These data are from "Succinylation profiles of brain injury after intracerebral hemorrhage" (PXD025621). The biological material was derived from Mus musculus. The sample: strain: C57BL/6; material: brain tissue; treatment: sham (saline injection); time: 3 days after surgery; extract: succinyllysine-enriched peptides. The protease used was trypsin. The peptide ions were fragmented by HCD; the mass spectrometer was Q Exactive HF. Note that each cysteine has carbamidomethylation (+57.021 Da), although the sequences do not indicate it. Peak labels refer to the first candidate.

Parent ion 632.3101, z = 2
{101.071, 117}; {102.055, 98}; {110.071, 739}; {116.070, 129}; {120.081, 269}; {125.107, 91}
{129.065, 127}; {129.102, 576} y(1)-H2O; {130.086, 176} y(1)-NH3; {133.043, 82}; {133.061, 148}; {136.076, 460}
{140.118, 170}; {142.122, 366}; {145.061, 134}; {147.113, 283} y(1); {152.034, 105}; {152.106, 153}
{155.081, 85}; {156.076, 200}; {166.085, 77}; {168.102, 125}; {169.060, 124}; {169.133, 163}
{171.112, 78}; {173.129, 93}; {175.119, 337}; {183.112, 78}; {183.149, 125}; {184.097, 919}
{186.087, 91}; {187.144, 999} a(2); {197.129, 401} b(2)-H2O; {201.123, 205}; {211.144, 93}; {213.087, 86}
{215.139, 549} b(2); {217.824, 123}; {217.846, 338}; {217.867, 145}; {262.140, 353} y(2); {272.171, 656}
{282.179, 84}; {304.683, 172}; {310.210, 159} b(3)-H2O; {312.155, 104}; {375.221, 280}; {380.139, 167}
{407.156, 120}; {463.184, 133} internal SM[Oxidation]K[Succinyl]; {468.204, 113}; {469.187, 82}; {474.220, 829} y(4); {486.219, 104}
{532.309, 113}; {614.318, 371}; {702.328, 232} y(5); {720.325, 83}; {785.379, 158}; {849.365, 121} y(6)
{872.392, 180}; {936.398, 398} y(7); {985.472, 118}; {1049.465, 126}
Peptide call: LTLSM[Oxidation]K[Succinyl]PDDK, probability 99%
Modified residues: oxidation on M5 and succinylation on K6 | Elemental formula: C53H90N12O21S | Calculated mass: 1262.6064 Da | Mass error: -0.6 ppm | Share of listed intensity explained: 35% | Backbone bonds with an ion: 7 of 9 | Observed mass: 1262.606 Da